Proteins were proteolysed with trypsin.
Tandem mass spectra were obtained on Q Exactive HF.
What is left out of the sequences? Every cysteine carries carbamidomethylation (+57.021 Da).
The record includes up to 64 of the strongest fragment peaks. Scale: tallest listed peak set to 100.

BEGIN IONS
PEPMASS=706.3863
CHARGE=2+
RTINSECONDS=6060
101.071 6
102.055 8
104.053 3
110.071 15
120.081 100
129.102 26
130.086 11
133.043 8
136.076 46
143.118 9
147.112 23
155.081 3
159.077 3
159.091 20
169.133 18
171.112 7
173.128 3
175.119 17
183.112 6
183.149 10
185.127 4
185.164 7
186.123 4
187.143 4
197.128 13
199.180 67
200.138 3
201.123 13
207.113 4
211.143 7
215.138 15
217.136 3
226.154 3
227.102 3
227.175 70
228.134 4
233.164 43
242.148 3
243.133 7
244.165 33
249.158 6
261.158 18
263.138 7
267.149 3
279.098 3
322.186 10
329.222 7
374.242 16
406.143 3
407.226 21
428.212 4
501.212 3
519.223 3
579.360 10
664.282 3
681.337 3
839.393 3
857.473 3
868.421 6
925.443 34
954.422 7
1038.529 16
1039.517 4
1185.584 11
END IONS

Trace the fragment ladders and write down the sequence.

The precursor ion at m/z 706.3863 carries charge 2+, so its neutral mass is 1410.758 Da.

The y ladder begins at 19.018 (water plus a proton) and is read from the C-terminus:
y1 147.112: +128.094 = K
y2 244.165: +97.053 = P
y3 407.226: +163.061 = Y
y ion 868.421: +461.195 = residues not identified by this step
y ion 925.443: +57.022 = G
y ion 1038.529: +113.086 = L/I
y ion 1185.584: +147.055 = F
Remainder from the last y ion to MH+: 226.18 = a gap consistent with L/I + L/I

b series | from N-terminus | start H+ (1.007):
b2 227.175: +226.168 = a gap consistent with L/I + L/I
b3 374.242: +147.067 = F

Partial sequence: <226.168>FLG<461.195>YPK. Leu and Ile weigh the same, so both are written L.

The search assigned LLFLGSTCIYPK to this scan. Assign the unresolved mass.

226.168 Da is LL, whose residues add up to 226.168.
461.195 Da is STC[Carbamidomethyl]I, whose residues add up to 461.194.
Total: 1410.758 Da calculated, 1410.758 Da from the precursor.

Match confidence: 99%
Assignments: F immonium at 120.08, b2 at 227.18, a2 at 199.18, Y immonium at 136.08, LF-CO internal at 233.16, y8 at 925.44, y2 at 244.17, y1-H2O at 129.10, y1 at 147.11, y3 at 407.23, LF internal at 261.16, b3 at 374.24, y9 at 1038.53, y1-NH3 at 130.09, y10 at 1185.58, LG-CO internal at 143.12, C(cam) immonium at 133.04, LG internal at 171.11, y7 at 868.42, y2-H2O at 226.15